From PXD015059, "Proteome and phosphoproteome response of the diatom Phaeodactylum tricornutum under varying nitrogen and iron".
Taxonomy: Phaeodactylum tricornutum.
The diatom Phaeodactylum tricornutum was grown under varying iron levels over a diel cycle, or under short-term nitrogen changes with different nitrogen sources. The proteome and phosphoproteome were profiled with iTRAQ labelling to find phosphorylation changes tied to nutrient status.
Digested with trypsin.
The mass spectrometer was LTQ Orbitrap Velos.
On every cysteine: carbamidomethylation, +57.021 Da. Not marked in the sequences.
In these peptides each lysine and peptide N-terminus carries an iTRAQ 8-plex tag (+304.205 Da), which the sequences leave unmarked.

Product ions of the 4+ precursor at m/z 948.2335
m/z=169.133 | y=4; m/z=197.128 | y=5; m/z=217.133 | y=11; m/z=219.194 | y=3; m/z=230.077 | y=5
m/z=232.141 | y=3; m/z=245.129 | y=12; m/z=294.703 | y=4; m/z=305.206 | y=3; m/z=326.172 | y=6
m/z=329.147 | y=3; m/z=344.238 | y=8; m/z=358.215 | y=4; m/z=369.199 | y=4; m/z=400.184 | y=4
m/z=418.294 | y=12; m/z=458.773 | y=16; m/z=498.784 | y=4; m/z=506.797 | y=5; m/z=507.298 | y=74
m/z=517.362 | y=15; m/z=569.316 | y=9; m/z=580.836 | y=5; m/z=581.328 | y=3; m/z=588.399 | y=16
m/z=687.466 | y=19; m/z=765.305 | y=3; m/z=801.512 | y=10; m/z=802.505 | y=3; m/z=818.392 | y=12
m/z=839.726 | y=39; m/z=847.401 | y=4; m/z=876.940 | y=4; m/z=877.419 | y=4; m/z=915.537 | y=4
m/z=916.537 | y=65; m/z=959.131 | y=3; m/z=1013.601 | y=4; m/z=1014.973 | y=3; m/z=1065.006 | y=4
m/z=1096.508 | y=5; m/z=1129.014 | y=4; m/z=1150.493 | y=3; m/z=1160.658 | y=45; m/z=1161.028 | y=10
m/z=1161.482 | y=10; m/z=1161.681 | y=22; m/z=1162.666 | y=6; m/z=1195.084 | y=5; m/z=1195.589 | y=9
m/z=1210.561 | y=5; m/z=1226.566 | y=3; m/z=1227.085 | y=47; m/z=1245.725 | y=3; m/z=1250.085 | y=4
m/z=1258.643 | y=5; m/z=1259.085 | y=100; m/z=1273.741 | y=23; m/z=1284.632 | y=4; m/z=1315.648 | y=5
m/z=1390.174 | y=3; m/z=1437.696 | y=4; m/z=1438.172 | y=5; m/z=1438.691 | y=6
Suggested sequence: IVAVNDPFIPVEYM[+15.9949]EYM[+15.9949]YKYDTVHGR
Certainty: 99%
Theoretical neutral mass: 3788.9044 Da | Bonds covered: 18 of 25 | Protein: Glyceraldehyde-3-phosphate dehydrogenase (GapC4, Q2TSX2) | Position in protein: 29-54 | Protein's organism: Phaeodactylum tricornutum
Labelled peaks: {"1259.085": "y17²⁺", "916.537": "b6", "1227.085": "y17-CH4SO²⁺", "1160.658": "b8", "839.726": "y17³⁺", "1273.741": "b9", "687.466": "b4", "588.399": "b3", "517.362": "b2", "245.129": "PF internal", "418.294": "b1", "217.133": "PF-CO internal", "1161.028": "y15²⁺", "801.512": "b5", "569.316": "y5", "326.172": "PVE internal", "1210.561": "y16²⁺", "1096.508": "y14²⁺", "230.077": "ND internal", "197.128": "PV internal", "1315.648": "y18²⁺", "847.401": "y7", "400.184": "AVND internal", "877.419": "y18³⁺", "1250.085": "y17-H2O²⁺", "1437.696": "y20²⁺", "1013.601": "b7", "369.199": "y3", "876.940": "y11²⁺", "169.133": "PV-CO internal", "232.141": "y2", "765.305": "PVEYM[+15.9949]E internal", "329.147": "VND internal", "1014.973": "y13²⁺"}